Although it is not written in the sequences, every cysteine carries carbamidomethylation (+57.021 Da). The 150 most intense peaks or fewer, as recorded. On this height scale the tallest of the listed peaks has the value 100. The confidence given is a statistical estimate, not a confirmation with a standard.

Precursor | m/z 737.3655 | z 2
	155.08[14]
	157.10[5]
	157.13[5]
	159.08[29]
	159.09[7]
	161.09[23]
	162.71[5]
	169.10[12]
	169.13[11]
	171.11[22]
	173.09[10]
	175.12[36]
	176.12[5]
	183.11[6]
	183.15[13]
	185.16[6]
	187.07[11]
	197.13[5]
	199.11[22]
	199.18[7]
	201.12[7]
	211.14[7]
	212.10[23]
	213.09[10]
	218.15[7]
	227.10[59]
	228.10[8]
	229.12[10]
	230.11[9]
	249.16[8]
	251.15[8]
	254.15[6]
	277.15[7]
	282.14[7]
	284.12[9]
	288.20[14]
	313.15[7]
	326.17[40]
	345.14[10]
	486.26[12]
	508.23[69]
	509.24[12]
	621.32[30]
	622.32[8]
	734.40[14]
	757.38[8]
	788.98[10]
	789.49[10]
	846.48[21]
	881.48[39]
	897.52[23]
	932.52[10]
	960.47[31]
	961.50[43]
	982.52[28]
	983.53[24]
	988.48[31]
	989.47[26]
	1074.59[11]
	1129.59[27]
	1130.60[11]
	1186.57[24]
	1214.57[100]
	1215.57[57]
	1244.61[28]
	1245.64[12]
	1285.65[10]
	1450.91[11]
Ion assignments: 161.09: y2; 508.23: y5; 621.32: y6; 734.40: y7; 881.48: y8; 982.52: y9; 1129.59: y10; 1244.61: y11; 159.08: b2; 230.11: b3; 345.14: b4; 1214.57: b11; 212.10: b3-H2O; 1186.57: a11; 509.24: y5 iso1; 622.32: y6 iso1; 983.53: y9 iso1; 1130.60: y10 iso1; 1215.57: b11 iso1
Candidate: ASADFTFLLPEVAA with a sodium ion in place of a proton (+21.982 Da); the site is not settled
Probability correct: 0.90
Taxon: Ruegeria pomeroyi
Measured neutral mass: 1472.716 Da

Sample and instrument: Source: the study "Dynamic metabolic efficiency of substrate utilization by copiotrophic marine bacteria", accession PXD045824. The study's record names Alteromonas macleodii and Ruegeria pomeroyi DSS-3. Recorded for this sample: strain: DSS-3; material: cells; medium: acetate. The peptides come from proteins digested with trypsin. The spectra were recorded on Orbitrap Fusion.